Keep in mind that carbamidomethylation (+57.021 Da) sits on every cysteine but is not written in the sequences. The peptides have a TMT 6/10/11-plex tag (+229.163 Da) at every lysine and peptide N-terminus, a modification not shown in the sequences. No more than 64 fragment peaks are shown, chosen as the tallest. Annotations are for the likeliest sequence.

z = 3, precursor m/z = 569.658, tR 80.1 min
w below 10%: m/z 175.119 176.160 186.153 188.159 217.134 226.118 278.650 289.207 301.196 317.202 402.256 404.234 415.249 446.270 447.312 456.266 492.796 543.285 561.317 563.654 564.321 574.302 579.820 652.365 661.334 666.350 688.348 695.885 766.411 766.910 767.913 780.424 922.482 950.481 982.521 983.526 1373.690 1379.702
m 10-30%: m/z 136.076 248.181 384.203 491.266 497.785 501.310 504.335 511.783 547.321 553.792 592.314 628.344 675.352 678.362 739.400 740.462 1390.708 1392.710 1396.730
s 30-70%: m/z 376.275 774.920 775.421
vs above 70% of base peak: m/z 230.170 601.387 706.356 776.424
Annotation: 376.275 y1 +K | 504.335 y2 +Q | 601.387 y3 +P | 301.196 y3^2 | 501.310 y6^2 +PFR | 652.365 y9^2 +STN | 695.885 y10^2 +S | 317.202 b1 +S | 404.234 b2 +S | 491.266 b3 +S | 592.314 b4 +T | 706.356 b5 +N | 950.481 b7 +PF | 553.792 b8^2 +R | 666.350 b10^2 +PQ | 740.462 y4-17 | 492.796 y6-17^2 | 574.302 b4-18 | 688.348 b5-18 | 289.207 a1 | 564.321 a4 | 678.362 a5 | 922.482 a7 | 563.654 precursor-18^3 | 230.170 tag ion
Best hit: SSSTNPFRPQK
Chance of being right: 0.99
PTMs: only the fixed ones; Elemental formula: C69[13C]8H125N19[15N]2O22; Intensity explained: 45%; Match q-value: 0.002; Observed mass: 1705.952 Da; Termini: one end was not made by the enzyme

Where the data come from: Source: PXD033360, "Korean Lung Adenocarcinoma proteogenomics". Sample from Homo sapiens. Sample details: material: lung tissue; clinical group: never-smoker lung adenocarcinoma without EGFR or ALK alteration; extract: tryptic peptides, high-pH reversed-phase fraction, global proteome; fraction: 12. The proteins had been digested by trypsin. Acquisition details: instrument Q Exactive, fragmentation HCD.